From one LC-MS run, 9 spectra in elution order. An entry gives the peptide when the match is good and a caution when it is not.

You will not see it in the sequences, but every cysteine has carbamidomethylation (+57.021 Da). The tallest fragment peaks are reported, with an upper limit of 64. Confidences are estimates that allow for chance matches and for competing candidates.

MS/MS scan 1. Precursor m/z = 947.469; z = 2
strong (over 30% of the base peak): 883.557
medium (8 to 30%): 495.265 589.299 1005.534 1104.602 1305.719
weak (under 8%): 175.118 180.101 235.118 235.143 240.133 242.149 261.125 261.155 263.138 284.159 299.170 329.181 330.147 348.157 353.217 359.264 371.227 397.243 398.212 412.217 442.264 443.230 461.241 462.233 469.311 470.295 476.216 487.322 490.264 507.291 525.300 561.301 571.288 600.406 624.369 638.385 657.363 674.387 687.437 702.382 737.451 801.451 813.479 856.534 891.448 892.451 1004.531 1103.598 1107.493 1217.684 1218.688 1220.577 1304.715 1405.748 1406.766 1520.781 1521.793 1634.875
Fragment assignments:
1005.534	b9
495.265	y4
1107.493	y9
235.143	a2
263.138	b2
1220.577	y10
674.387	b6
561.301	b5
261.155	y2
398.212	y3
490.264	b4
657.363	b6-NH3
Peptide matches:
1. VYINALLSMQEHPHNK, probable, 90%
Chemical formula: C84H132N24O24S; Share of listed intensity explained: 16%; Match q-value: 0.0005; Protein's organism: Flavobacterium johnsoniae

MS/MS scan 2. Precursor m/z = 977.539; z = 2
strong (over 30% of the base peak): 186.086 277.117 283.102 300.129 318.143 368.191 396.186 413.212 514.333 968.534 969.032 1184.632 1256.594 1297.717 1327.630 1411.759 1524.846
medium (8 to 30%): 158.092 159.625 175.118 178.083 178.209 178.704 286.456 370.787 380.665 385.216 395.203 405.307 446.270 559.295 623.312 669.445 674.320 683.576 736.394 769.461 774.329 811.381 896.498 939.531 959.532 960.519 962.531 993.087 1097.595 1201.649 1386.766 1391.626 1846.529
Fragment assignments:
969.032	precursor-NH3 2+ iso1
1184.632	y10
968.534	precursor-NH3 2+
1297.717	y11
1524.846	y13
175.118	y1
769.461	b7
158.092	y1-NH3
Peptide matches:
1. DKKGNIIEVINHNVGFR with an M+1 precursor, uncertain, 40%
2. something unlisted, uncertain, 60%

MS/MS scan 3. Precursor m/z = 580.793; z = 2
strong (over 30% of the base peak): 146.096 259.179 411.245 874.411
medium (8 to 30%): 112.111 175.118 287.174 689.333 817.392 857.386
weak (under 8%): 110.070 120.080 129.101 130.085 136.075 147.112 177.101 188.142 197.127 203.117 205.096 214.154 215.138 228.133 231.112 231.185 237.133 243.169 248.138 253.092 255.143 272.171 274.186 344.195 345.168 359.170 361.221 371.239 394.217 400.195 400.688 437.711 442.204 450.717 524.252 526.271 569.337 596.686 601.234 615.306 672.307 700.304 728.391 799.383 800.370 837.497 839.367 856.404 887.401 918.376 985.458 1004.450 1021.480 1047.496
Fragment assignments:
874.411	y7
259.179	a2
411.245	y3
689.333	y5
857.386	y7-NH3
175.118	y1
287.174	b2
112.111	a1
817.392	y6
1021.480	y8
526.271	y4
120.080	immonium F
344.195	b3
800.370	y6-NH3
110.070	immonium H
856.404	y7-H2O
672.307	y5-NH3
274.186	y2
394.217	y3-NH3
205.096	internal FG
177.101	internal FG-CO
136.075	immonium Y
237.133	internal HV
400.688	y6-NH3 2+
1004.450	y8-NH3
799.383	y6-H2O
253.092	internal DH
345.168	y5 2+
437.711	y7 2+
887.401	b7
400.195	y6-H2O 2+
Peptide matches:
1. (+26)-IFGQYDHVR, favoured, 75%
2. something unlisted, outside chance, 25%

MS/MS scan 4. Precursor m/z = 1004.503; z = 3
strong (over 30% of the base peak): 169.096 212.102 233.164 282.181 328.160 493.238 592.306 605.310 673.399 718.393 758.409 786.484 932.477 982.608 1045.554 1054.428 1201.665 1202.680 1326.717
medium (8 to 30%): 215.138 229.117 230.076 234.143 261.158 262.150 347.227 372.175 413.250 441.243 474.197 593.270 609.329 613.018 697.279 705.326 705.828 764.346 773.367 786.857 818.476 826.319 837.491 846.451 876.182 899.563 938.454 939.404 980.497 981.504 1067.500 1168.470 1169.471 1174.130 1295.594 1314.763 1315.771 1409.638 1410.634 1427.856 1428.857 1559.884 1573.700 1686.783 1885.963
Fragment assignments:
1326.717	y12
1045.554	y9
605.310	y5
718.393	y6
328.160	internal NNV
282.181	internal LPA
705.828	b12 2+ iso1
786.857	b13 2+
705.326	b12 2+
609.329	internal PAINNV
441.243	internal INNV
1410.634	b12 iso1
938.454	b8
347.227	y3
1295.594	b11
372.175	internal LE(me)D
234.143	y2
1409.638	b12
1067.500	b9
Peptide matches:
1. IKDTEVDHEIDNYLPAINNVLE(me)DLSK, outside chance, 35%
2. something unlisted, favoured, 65%

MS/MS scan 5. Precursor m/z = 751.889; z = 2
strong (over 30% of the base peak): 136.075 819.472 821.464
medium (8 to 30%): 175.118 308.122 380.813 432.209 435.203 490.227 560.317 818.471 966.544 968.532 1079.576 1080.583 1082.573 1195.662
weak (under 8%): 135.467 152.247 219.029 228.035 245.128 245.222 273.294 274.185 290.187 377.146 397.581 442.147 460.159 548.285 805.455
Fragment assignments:
136.075	immonium Y
821.464	y6
308.122	b3
1082.573	y8
968.532	y7
435.203	internal PFW(kyn)
1195.662	y9
560.317	y4-NH3
175.118	y1
245.128	internal FP
274.185	y2
548.285	internal PFW(kyn)I
Peptide matches:
1. SGYLNFPFW(kyn)IVR, probable, 85%
2. something unlisted, outside chance, 15%
Chemical formula: C74H103N17O17; Share of listed intensity explained: 60%; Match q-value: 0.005; Protein's organism: Flavobacterium johnsoniae

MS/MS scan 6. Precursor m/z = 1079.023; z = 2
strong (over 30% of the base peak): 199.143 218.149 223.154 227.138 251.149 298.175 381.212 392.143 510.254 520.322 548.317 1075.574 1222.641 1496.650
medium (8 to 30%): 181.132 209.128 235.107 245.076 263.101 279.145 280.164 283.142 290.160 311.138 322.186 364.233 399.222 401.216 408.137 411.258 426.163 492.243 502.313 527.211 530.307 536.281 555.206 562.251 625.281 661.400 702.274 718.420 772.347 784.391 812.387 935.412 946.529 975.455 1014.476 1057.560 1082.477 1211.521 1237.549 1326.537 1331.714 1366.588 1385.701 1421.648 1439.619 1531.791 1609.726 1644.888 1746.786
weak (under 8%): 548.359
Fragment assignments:
298.175	b3
548.317	b5
218.149	y2
227.138	b2
1222.641	b11
199.143	a2
1075.574	b10
251.149	internal LH
510.254	y4
1496.650	y12
223.154	internal LH-CO
381.212	y3
520.322	a5
392.143	internal DEF
935.412	y7
625.281	y5
661.400	b6
530.307	b5-H2O
772.347	y6
245.076	internal DE
1609.726	y13
209.128	b2-H2O
1385.701	b12
718.420	b7
411.258	b4
280.164	b3-H2O
946.529	b9
555.206	internal DEFY
263.101	internal FD
1082.477	y8
311.138	internal FY
426.163	internal YFD
492.243	y4-H2O
399.222	internal LGLD
235.107	internal YA
1746.786	y14
1057.560	b10-H2O
1211.521	y9
322.186	internal ALH
408.137	internal DEY
1326.537	y10
283.142	internal FY-CO
1439.619	y11
364.233	internal LHL
Peptide matches:
1. (ac)-ALALHLGLDEFYFDEYAK, probable, 85%
2. something unlisted, outside chance, 15%
Chemical formula: C103H145N21O30; Share of listed intensity explained: 86%; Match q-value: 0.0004; Protein's organism: Flavobacterium johnsoniae

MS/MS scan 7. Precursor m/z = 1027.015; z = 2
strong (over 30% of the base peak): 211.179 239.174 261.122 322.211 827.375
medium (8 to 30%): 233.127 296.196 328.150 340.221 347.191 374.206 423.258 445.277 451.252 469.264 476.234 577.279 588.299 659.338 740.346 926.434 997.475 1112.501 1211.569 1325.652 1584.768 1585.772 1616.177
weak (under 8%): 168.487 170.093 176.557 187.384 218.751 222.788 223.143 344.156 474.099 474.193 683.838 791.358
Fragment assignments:
211.179	a2
239.174	b2
322.211	b3-H2O
827.375	y7
261.122	internal PY
340.221	b3
374.206	internal PYL
233.127	internal PY-CO
577.279	y5
1211.569	y11
451.252	b4-H2O
1112.501	y10
469.264	b4
997.475	y9
1585.772	y14 iso1
347.191	y3
926.434	y8
1584.768	y14
659.338	internal PYLVDA
476.234	y4
328.150	internal TEP
588.299	internal PYLVD
740.346	y6
Peptide matches:
1. (+26)-VLTEPYLVDAVSYTEAEK, probable, 90%
Share of listed intensity explained: 81%; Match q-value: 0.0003; Protein's organism: Flavobacterium johnsoniae

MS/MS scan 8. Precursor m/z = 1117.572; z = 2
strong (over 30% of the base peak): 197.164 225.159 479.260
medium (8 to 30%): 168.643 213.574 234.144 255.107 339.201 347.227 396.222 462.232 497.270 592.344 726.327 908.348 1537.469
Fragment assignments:
197.164	a2
225.159	b2
479.260	b5-H2O
339.201	b3
592.344	b6-H2O
234.144	y2
396.222	b4
347.227	y3
497.270	b5
Peptide matches:
1. (+26)-VVNGTIEDLDASLYEEILSK, uncertain, 40%
2. something unlisted, uncertain, 60%

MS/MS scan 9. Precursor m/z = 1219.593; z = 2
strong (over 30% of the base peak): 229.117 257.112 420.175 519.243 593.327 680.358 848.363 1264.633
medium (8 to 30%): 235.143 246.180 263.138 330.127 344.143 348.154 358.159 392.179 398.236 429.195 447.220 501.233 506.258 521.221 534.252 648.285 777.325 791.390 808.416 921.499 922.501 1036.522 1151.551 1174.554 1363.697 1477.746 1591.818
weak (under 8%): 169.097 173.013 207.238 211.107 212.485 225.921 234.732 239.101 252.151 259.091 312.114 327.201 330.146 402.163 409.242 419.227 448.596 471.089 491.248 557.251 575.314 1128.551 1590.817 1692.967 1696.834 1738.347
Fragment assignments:
257.112	b2
420.175	b3
229.117	a2
593.327	y5
519.243	b4
680.358	y6
1264.633	y11
848.363	b7
648.285	b5
392.179	a3
777.325	b6
1151.551	y10
1174.554	b10
1036.522	y9
1477.746	y13
348.154	internal PSY
246.180	y2
358.159	internal VEE
429.195	internal VEEA
330.127	internal EEA
235.143	internal VY-CO
791.390	y7-NH3
447.220	internal PSYV
1363.697	y12
1591.818	y14 iso1
344.143	internal LDD
521.221	internal YVEE
501.233	b4-H2O
922.501	y8 iso1
808.416	y7
263.138	internal VY
921.499	y8
398.236	internal ALNV
402.163	b3-H2O
409.242	y3
239.101	b2-H2O
1590.817	y14
575.314	y5-H2O
327.201	internal LNV
491.248	a4
259.091	internal EE
Peptide matches:
1. (ac)-DVYVEEALNVLDDLQSPSYVK, probable, 90%
Chemical formula: C109H168N24O39; Share of listed intensity explained: 90%; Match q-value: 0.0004; Protein's organism: Flavobacterium johnsoniae

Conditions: Derived from Flavobacterium johnsoniae UW101. Sample details: strain: UW101; material: soluble fraction; extract: SDS-PAGE gel bands, trypsin digest. Digestion protease: trypsin. The spectra were recorded on Orbitrap Fusion Lumos.